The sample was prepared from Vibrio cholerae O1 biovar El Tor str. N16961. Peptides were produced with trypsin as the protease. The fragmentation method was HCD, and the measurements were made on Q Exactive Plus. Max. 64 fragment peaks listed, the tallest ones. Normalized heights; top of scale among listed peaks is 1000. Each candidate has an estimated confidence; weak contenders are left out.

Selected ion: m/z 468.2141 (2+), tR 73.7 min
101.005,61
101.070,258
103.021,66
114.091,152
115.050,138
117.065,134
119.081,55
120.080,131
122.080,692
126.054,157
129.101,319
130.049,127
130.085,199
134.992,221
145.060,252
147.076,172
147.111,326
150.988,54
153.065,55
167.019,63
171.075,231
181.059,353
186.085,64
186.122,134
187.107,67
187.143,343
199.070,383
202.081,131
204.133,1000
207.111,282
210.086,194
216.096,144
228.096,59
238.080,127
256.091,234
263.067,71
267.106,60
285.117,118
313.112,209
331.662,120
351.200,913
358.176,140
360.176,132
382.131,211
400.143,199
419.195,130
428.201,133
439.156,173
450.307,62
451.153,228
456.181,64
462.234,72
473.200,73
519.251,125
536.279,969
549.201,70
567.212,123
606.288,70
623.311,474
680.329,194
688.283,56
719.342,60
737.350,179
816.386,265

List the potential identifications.
[Gln->pyro-Glu]-QSGGSGQFGK (0.99)

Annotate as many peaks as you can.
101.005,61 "n/a"
101.070,258 "immonium Q"
103.021,66 "n/a"
114.091,152 "n/a"
115.050,138 "int(GG)"
117.065,134 "int(SG-CO)"
119.081,55 "n/a"
120.080,131 "immonium F"
122.080,692 "n/a"
126.054,157 "n/a"
129.101,319 "y1-H2O"
130.049,127 "n/a"
130.085,199 "y1-NH3"
134.992,221 "n/a"
145.060,252 "int(SG)"
147.076,172 "n/a"
147.111,326 "y1"
150.988,54 "n/a"
153.065,55 "n/a"
167.019,63 "n/a"
171.075,231 "a2"
181.059,353 "b2-H2O"
186.085,64 "int(GQ)"
186.122,134 "y2-H2O"
187.107,67 "y2-NH3"
187.143,343 "n/a"
199.070,383 "b2"
202.081,131 "int(SGG)"
204.133,1000 "y2"
207.111,282 "n/a"
210.086,194 "n/a"
216.096,144 "n/a"
228.096,59 "a3"
238.080,127 "b3-H2O"
256.091,234 "b3"
263.067,71 "n/a"
267.106,60 "n/a"
285.117,118 "a4"
313.112,209 "b4"
331.662,120 "y7-H2O++"
351.200,913 "y3"
358.176,140 "n/a"
360.176,132 "y8-H2O++"
382.131,211 "b5-H2O"
400.143,199 "b5"
419.195,130 "n/a"
428.201,133 "n/a"
439.156,173 "b6-H2O"
450.307,62 "n/a"
451.153,228 "n/a"
456.181,64 "n/a"
462.234,72 "y4-NH3"
473.200,73 "n/a"
519.251,125 "y5-NH3"
536.279,969 "y5"
549.201,70 "n/a"
567.212,123 "b7-H2O"
606.288,70 "y6-NH3"
623.311,474 "y6"
680.329,194 "y7"
688.283,56 "n/a"
719.342,60 "y8-H2O"
737.350,179 "y8"
816.386,265 "n/a"

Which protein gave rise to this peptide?
Elongation factor G 2 (fusA2, Q9KPM5), residues 497 to 506.

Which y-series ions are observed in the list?
y1, y2, y3, y5, y6, y7 and y8.